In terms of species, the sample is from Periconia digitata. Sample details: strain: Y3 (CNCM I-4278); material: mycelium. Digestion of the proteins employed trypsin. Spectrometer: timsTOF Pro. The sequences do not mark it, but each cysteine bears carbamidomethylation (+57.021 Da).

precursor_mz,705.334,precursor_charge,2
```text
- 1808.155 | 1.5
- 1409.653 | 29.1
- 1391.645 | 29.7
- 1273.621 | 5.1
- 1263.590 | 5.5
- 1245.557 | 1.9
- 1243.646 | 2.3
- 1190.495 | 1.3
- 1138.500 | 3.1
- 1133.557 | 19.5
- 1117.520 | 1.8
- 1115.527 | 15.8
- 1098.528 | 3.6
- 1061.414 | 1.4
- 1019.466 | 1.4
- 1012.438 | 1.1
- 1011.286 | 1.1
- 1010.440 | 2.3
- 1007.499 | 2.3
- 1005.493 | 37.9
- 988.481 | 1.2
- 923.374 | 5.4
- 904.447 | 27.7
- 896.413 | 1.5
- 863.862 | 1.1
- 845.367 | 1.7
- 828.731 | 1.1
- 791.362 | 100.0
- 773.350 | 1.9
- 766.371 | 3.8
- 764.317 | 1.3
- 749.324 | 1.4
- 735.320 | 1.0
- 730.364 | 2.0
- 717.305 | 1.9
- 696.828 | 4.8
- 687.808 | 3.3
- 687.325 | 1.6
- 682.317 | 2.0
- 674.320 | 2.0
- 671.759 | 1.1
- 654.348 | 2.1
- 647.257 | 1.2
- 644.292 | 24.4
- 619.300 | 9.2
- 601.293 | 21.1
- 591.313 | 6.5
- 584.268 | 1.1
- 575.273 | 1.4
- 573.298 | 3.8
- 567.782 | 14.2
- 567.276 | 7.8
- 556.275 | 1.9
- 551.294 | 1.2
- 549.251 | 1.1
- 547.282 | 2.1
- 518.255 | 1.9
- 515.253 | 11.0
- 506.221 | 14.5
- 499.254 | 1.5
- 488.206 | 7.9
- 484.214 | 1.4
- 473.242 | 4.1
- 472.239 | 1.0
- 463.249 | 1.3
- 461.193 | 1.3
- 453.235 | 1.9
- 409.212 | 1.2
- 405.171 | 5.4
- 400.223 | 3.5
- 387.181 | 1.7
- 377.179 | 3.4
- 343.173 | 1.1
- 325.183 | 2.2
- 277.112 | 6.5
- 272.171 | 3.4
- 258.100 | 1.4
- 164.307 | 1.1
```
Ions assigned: y2 +PR (272.171), y3 +Q (400.223), y4 +D (515.253), y5 +E (644.292), y6 +F (791.362), y7 +I (904.447), y8 +T (1005.493), y9 +Q (1133.557), y9^2+ (567.276), b2 +FE (277.112), b3 +Q (405.171), b4 +T (506.221), b5 +I (619.300), b6 +F (766.371), b8 +ED (1010.440), b9 +Q (1138.500), y6-H2O (773.350), y6-H2O^2+ (387.181), y8-NH3 (988.481), y9-H2O (1115.527), y10-NH3 (1245.557), b4-H2O (488.206), b5-H2O (601.293), a3 (377.179), a5 (591.313), p-NH3^2+ (696.828), p (1409.653), internal EQTI (472.239)
Likeliest peptide: FEQTIFEDQPR, probability 99%
Modified residues: none | Chemical formula: C63H92N16O21 | Monoisotopic mass: 1408.6623 Da | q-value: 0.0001 | From protein: Zinc finger CHCC-type domain-containing protein (PDIGIT_LOCUS2939, A0A9W4U601) | Location: 102-112 | Taxon: Periconia digitata | Neutral mass: 1408.653 Da | Order not shown by the fragments: F1-E2, P10-R11